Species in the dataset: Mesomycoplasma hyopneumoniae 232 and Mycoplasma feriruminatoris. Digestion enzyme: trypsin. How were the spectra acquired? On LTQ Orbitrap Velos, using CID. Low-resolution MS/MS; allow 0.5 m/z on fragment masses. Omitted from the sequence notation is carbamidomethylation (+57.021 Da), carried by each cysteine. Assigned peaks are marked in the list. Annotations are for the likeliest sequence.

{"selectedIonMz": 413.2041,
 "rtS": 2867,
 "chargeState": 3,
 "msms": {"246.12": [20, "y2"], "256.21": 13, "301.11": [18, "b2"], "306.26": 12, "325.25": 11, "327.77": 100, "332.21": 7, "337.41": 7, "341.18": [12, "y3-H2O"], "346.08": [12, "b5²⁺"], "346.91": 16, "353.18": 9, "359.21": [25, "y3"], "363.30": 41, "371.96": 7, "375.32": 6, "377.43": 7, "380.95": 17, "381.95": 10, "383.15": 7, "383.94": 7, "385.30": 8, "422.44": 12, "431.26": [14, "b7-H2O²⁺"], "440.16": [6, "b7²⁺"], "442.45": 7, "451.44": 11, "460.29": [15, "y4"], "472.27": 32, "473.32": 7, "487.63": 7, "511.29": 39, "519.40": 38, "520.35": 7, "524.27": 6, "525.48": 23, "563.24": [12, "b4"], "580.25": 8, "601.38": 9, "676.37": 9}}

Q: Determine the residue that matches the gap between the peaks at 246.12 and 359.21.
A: The observed gap, 113.09, agrees with the residue mass of leucine or isoleucine (L/I), 113.08.

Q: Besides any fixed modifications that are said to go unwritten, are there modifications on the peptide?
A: No modification to report.

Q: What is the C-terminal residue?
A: Arginine, R.

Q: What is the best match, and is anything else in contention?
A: YHFDQSTLAR, 99%

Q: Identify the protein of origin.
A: ABC transporter permease (dppB_2, A0A223MB07, Mesomycoplasma hyopneumoniae), residues 60 to 69.